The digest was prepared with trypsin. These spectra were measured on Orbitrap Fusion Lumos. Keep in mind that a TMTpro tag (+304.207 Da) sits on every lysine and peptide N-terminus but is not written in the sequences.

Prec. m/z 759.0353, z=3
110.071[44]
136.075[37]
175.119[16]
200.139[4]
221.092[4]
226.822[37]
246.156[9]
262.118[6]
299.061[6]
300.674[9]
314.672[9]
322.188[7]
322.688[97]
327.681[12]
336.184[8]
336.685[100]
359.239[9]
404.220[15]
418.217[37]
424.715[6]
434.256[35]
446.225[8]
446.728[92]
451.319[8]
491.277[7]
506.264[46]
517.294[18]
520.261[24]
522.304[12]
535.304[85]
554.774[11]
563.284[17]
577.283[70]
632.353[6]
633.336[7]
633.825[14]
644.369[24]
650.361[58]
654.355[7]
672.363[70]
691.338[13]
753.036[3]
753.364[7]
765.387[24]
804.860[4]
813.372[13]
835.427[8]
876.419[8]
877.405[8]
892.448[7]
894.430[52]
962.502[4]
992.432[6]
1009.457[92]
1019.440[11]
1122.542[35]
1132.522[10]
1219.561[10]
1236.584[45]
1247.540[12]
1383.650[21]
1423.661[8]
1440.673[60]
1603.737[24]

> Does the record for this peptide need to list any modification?
Modifications to report: none.

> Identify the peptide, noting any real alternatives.
ETHYGFNIDEDQYLAR
Probability: 0.99

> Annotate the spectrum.
immonium H 110.071
immonium Y 136.075
y1+ 175.119
YG internal 221.092
y2+ 246.156
FN internal 262.118
b3-H2O++ 327.681
b3++ 336.685
y3+ 359.239
b4++ 418.217
b1+ 434.256
b5++ 446.728
b2-H2O+ 517.294
b6++ 520.261
y4+ 522.304
b2+ 535.304
b7++ 577.283
y5-NH3+ 633.336
b8++ 633.825
a3+ 644.369
y5+ 650.361
b3-H2O+ 654.355
b3+ 672.363
b9++ 691.338
precursor-H2O+++ 753.036
precursor-NH3+++ 753.364
y6+ 765.387
b11-NH3++ 804.860
b11++ 813.372
b4+ 835.427
y7-H2O+ 876.419
b12++ 877.405
b5+ 892.448
y7+ 894.430
y8-NH3+ 992.432
y8+ 1009.457
y9+ 1122.542
y10-NH3+ 1219.561
y10+ 1236.584
y11+ 1383.650
y12+ 1440.673
y13+ 1603.737